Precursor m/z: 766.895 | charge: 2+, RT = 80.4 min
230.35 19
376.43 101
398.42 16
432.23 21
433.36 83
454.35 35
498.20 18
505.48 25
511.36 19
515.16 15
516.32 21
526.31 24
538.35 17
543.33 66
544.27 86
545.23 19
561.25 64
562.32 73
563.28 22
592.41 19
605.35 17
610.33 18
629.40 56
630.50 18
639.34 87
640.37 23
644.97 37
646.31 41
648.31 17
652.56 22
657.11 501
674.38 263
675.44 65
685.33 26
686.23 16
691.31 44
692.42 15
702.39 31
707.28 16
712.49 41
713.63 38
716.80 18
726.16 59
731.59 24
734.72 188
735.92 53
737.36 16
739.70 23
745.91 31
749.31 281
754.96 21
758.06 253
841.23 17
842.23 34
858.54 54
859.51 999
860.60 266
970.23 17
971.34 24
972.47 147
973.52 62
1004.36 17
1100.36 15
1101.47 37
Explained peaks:
y1 +K(tmt) 376.43
y2 +G 433.36
y3 +E 562.32
y4 +E 691.31
y6 +PA 859.51
y7 +L 972.47
y10^2 +PNE 657.11
b4 432.23
b5 +E 561.25
b6 +L 674.38
b9 +PAE 971.34
b5-H2O 543.33
b5-NH3 544.27
a6 646.31
prec-H2O^2 758.06
b5-NH3 isotope 545.23
y3 isotope 563.28
b6 isotope 675.44
y4 isotope 692.42
y6 isotope 860.60
y7 isotope 973.52
Likeliest peptide: YGPNELPAEEGK(tmt)
Estimated confidence: very high
Other contenders: n/a
Modified residues: a TMT 6/10/11-plex tag on K12
Molecular formula: C65[13C]4H106N15[15N]O23
Monoisotopic mass: 1531.7721 Da
Bond coverage: 8 of 11
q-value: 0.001
Organism: Mus musculus

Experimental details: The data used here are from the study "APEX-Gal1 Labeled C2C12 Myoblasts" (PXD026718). organism=Mus musculus. Experimental condition: strain: C2C12; material: myoblast cells; treatment: APEX-galectin-1 proximity labeling; extract: streptavidin enrichment of biotinylated proteins. Digestion: trypsin. Measured on Orbitrap Fusion (CID). Expect fragment mass errors of up to 0.5 m/z.